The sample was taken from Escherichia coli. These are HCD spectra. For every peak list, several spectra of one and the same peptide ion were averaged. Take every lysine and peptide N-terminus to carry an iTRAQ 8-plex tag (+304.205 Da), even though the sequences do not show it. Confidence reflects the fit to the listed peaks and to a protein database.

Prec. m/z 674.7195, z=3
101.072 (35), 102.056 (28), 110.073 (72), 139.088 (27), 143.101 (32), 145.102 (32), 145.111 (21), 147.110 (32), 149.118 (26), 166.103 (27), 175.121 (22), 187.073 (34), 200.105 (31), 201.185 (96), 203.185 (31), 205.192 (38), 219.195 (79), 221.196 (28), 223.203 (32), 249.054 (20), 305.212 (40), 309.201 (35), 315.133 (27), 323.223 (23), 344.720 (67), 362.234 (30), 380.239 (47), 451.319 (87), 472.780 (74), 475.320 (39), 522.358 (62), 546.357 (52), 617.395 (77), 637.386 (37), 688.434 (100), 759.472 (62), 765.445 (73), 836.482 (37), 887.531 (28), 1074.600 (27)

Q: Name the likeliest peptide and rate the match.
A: GIAAAAQGELAGADAK (0.99)

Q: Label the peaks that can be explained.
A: imm(Q) (101.072); imm(E) (102.056); internal-AGA (200.105); cleaved tag (305.212); internal-QGE (315.133); b1 (362.234); y1 (451.319); b2 (475.320); y2 (522.358); b3 (546.357); b4 (617.395); y3 (637.386); b5 (688.434); b6 (759.472); y5 (765.445); y6 (836.482); b7 (887.531)

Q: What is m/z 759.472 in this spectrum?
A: m/z 759.472 is identified as b6, representing the first 6 residues (GIAAAA), charge 1+.

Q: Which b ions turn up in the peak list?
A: b1, b2, b3, b4, b5, b6 and b7.

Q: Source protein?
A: N-acetylmannosamine kinase (nanK, P45425), residues 182 to 197.

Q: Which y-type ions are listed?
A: y1, y2, y3, y5 and y6.